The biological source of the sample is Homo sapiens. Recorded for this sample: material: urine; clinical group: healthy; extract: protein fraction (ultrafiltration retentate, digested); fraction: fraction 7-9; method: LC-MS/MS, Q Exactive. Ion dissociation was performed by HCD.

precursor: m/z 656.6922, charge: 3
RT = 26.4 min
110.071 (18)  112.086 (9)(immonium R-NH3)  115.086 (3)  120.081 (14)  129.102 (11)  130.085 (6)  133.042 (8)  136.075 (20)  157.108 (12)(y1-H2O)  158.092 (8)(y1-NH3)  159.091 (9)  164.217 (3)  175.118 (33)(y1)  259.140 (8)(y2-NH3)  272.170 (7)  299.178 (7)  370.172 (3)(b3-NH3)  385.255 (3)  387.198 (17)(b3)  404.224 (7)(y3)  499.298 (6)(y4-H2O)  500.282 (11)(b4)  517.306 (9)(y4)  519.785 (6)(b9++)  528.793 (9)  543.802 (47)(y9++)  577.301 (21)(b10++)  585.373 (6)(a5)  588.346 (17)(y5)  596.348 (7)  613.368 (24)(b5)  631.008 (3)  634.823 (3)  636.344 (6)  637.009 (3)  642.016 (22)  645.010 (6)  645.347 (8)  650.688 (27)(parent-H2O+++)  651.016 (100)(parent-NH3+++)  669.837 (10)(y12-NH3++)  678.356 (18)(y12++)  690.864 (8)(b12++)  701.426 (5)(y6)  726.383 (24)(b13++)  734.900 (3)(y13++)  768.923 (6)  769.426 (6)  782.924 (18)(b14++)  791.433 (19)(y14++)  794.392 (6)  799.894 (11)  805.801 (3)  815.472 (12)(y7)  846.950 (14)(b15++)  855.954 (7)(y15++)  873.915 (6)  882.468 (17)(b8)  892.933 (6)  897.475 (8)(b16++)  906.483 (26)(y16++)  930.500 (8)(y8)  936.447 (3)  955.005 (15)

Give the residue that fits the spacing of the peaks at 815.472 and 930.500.
Delta = 115.028; match: aspartate (D) (residue mass 115.027).

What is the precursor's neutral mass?
1967.055 Da, i.e. (m/z − 1.00728) × 3.

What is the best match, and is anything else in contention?
RTELLPGDRDNLAIQTR
Confidence: 0.99

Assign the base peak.
For m/z 651.016, the assignment is parent-NH3+++: the whole peptide after loss of ammonia.

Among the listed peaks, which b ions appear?
b3, b4, b5, b8, b9, b10, b12, b13, b14, b15 and b16.

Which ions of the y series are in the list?
y1, y3, y4, y5, y6, y7, y8, y9, y12, y13, y14, y15 and y16.

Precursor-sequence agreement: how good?
The calculated m/z comes out at 656.6922, for an error of 0.0 ppm.